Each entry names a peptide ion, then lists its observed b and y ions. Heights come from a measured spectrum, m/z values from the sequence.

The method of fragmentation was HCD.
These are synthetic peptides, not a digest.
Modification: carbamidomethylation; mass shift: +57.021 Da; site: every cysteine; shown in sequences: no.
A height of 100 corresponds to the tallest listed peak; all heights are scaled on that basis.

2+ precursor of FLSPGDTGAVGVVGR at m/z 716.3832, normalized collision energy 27
[542.791, 100](y12++) [586.307, 60](y13++) [1084.575, 23](y12+) [261.160, 17](b2+) [348.192, 12](b3+) [1171.607, 11](y13+)
[487.299, 9](y5+) [714.426, 8](y8+) [815.473, 7](y9+) [987.522, 5](y11+) [331.209, 4](y3+) [232.140, 3](y2+)
[930.500, 3](y10+) [657.404, 2](y7+) [430.277, 1](y4+) [718.341, 1](b7+) [617.293, 1](b6+) [175.119, 1](y1+)
[642.849, 1](y14++) [945.468, 1](b10+) [846.399, 1](b9+) [1101.557, 1](b12+) [445.245, 1](b4+) [502.266, 1](b5+)
[1284.691, 1](y14+) [1200.626, 1](b13+) [775.362, 1](b8+) [1002.489, 1](b11+) [494.265, 1](y11++)

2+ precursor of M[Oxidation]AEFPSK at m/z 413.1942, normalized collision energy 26
[331.198, 100](y3+) [478.266, 48](y4+) [678.346, 35](y6+) [607.309, 35](y5+) [219.080, 34](b2+) [147.113, 29](y1+)
[234.145, 25](y2+) [348.122, 19](b3+) [495.191, 4](b4+)

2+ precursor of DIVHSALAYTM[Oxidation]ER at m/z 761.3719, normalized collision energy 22
[597.782, 100](y10++) [647.316, 39](y11++) [1057.498, 39](y9+) [465.246, 38](b4+) [786.345, 34](y6+) [736.399, 27](b7+)
[552.278, 26](b5+) [970.466, 25](y8+) [715.308, 25](y5+) [899.429, 22](y7+) [623.315, 21](b6+) [807.436, 20](b8+)
[703.858, 14](y12++) [229.118, 13](b2+) [1194.557, 10](y10+) [328.187, 5](b3+) [175.119, 5](y1+) [451.197, 4](y3+)
[1347.625, 2](b12+) [304.162, 2](y2+) [1071.547, 2](b10+) [1293.626, 1](y11+) [1218.582, 1](b11+)

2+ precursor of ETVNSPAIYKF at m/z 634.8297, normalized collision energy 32
[738.419, 100](y6+) [294.181, 88](y2+) [457.245, 85](y3+) [939.493, 77](y8+) [825.451, 51](y7+) [231.098, 39](b2+)
[1038.562, 33](y9+) [570.329, 25](y4+) [166.086, 18](y1+) [641.366, 13](y5+) [369.713, 12](y6++) [531.241, 8](b5+)

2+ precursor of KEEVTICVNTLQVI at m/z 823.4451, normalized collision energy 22
[757.898, 100](b13++) [708.364, 88](b12++) [700.388, 66](b6+) [1287.661, 38](b11+) [231.170, 35](y2+) [359.229, 32](y3+)
[1415.720, 27](b12+) [959.487, 26](b8+) [946.503, 25](y8+) [486.256, 24](b4+) [587.792, 20](b10++) [1073.530, 14](b9+)
[860.418, 13](b7+) [587.304, 11](b5+) [687.404, 10](y6+) [644.334, 10](b11++) [1160.634, 4](y10+) [387.187, 3](b3+)
[132.102, 2](y1+)

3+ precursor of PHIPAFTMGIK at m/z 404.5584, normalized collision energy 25
[549.307, 100](y5+) [516.293, 96](b5+) [235.119, 80](b2+) [348.203, 70](b3+) [448.259, 55](y4+) [317.218, 42](y3+)
[696.375, 41](y6+) [223.132, 29](b4++) [147.113, 27](y1+) [663.361, 25](b6+) [348.691, 12](y6++) [260.197, 5](y2+)
[764.409, 4](b7+) [767.412, 4](y7+) [445.256, 3](b4+) [275.157, 3](y5++) [224.633, 3](y4++)

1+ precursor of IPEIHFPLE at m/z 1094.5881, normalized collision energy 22
[737.398, 100](b6+) [590.330, 14](b5+) [642.325, 11](y5+) [755.409, 8](y6+) [947.535, 8](b8+) [505.266, 5](y4+)
[981.504, 3](y8+) [884.451, 3](y7+)

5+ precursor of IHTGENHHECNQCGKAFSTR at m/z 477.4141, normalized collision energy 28
[463.729, 100](y8++) [581.304, 53](y5+) [363.199, 46](y3+) [251.150, 43](b2+) [510.267, 37](y4+) [383.714, 37](y7++)
[443.851, 25](b11+++) [665.273, 19](b11++) [528.236, 13](b9++) [527.759, 12](y9++) [486.537, 12](b12+++) [486.547, 12](y12+++)
[608.252, 11](b10++) [276.167, 9](y2+) [674.288, 9](b17+++) [584.780, 9](y10++) [729.302, 7](b12++) [729.317, 7](y12++)
[405.837, 7](b10+++) [532.233, 6](y13+++) [677.955, 6](y17+++) [175.119, 6](y1+) [255.637, 6](y4++) [538.262, 6](b5+)
[577.919, 5](y14+++) [625.265, 5](b16+++) [664.795, 4](y11++) [352.175, 4](y9+++) [789.364, 4](b7+) [615.934, 4](y15+++)
[766.421, 4](y7+) [355.203, 3](y6++) [658.948, 3](y16+++) [709.399, 3](y6+) [309.479, 3](b8+++) [309.489, 3](y8+++)
[291.156, 3](y5++) [652.305, 2](b6+) [409.219, 2](b4+) [395.186, 2](b7++) [182.103, 2](y3++)

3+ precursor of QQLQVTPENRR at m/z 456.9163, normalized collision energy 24
[556.812, 100](y9++) [500.270, 88](y8++) [436.241, 82](y7++) [386.707, 54](y6++) [336.183, 18](y5++) [620.841, 10](y10++)
[223.135, 9](y3++) [257.124, 6](b2+) [370.208, 6](b3+) [671.358, 3](y5+) [175.119, 2](y1+) [597.815, 1](b10++)

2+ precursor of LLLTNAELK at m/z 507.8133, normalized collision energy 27
[788.451, 100](y7+) [227.175, 56](b2+) [675.367, 34](y6+) [901.535, 14](y8+) [574.320, 9](y5+) [147.113, 8](y1+)
[394.729, 8](y7++) [260.197, 5](y2+) [451.271, 4](y8++) [340.259, 4](b3+) [460.277, 3](y4+)

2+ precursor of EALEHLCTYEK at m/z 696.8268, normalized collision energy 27
[950.440, 100](y7+) [596.787, 92](y9++) [813.381, 73](y6+) [700.297, 73](y5+) [201.087, 65](b2+) [147.113, 59](y1+)
[1079.483, 56](y8+) [475.724, 55](y7++) [540.245, 50](y8++) [632.306, 43](y10++) [1246.541, 39](b10+) [276.155, 39](y2+)
[580.273, 35](b5+) [693.357, 33](b6+) [314.171, 31](b3+) [439.219, 21](y3+) [954.435, 20](b8+) [1117.498, 18](b9+)
[1192.567, 18](y9+) [853.387, 14](b7+) [443.214, 14](b4+) [1263.604, 3](y10+)

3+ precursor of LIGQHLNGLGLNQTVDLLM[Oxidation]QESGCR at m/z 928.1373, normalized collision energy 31
[883.340, 100](y7+) [479.203, 82](y4+) [1224.535, 80](y10+) [736.304, 68](y6+) [996.424, 63](y8+) [608.246, 48](y5+)
[946.547, 47](b9+) [1116.652, 46](b11+) [1003.568, 45](b10+) [392.171, 44](y3+) [1323.603, 34](y11+) [679.881, 32](b13++)
[1230.695, 27](b12+) [776.441, 23](b7+) [1109.508, 23](y9+) [837.452, 22](b16++) [662.398, 22](b6+) [730.404, 20](b14++)
[833.463, 20](b8+) [175.119, 19](y1+) [1424.651, 19](y12+) [227.175, 18](b2+) [549.314, 17](b5+) [615.851, 16](b12++)
[442.173, 13](y7++) [335.150, 12](y2+) [498.716, 11](y8++) [502.288, 11](b10++) [1358.754, 8](b13+) [893.994, 4](b17++)
[1558.870, 4](b15+) [412.255, 4](b4+) [1673.897, 3](b16+) [1459.802, 3](b14+) [1786.981, 3](b17+) [555.258, 3](y9++)
[284.197, 3](b3+) [1278.618, 3](y23++) [1552.709, 3](y13+) [558.830, 2](b11++) [612.771, 2](y10++)